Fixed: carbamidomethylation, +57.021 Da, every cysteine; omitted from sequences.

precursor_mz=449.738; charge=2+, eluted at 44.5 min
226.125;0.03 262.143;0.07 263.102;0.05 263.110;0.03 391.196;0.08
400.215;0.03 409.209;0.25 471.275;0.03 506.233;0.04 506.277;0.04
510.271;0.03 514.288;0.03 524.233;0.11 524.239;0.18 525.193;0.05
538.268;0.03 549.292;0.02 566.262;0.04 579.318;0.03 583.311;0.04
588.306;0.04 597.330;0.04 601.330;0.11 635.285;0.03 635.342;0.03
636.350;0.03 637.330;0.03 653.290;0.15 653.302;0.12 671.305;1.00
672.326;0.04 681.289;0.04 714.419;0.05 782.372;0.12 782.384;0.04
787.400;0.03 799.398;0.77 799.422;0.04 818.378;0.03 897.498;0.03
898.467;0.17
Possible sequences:
* VKFDFDK (prob. 99%)
Chemical formula: C43H63N9O12
Theoretical neutral mass: 897.4596 Da
Matched intensity: 69%
Bond coverage: 5 of 6
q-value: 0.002
Measured neutral mass: 897.461 Da
Termini: one end was not made by the enzyme
Order taken from the database: D6-K7
Matched peaks:
226.125;0.03(unknown) 262.143;0.07(y2+) 263.102;0.05(int(FD)) 263.110;0.03(unknown) 391.196;0.08(y3-H2O+)
400.215;0.03(unknown) 409.209;0.25(y3+) 471.275;0.03(unknown) 506.233;0.04(y4-H2O+) 506.277;0.04(unknown)
510.271;0.03(unknown) 514.288;0.03(unknown) 524.233;0.11(y4+) 524.239;0.18(unknown) 525.193;0.05(unknown)
538.268;0.03(int(KFDF)) 549.292;0.02(unknown) 566.262;0.04(unknown) 579.318;0.03(unknown) 583.311;0.04(unknown)
588.306;0.04(unknown) 597.330;0.04(unknown) 601.330;0.11(unknown) 635.285;0.03(unknown) 635.342;0.03(unknown)
636.350;0.03(unknown) 637.330;0.03(b5+) 653.290;0.15(y5-H2O+) 653.302;0.12(unknown) 671.305;1.00(y5+)
672.326;0.04(unknown) 681.289;0.04(unknown) 714.419;0.05(unknown) 782.372;0.12(y6-NH3+) 782.384;0.04(unknown)
787.400;0.03(unknown) 799.398;0.77(y6+) 799.422;0.04(unknown) 818.378;0.03(unknown) 897.498;0.03(unknown)
898.467;0.17(p+)

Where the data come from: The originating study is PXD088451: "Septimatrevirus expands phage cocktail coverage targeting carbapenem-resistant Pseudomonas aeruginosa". Protein cleavage by trypsin. Spectra from timsTOF HT.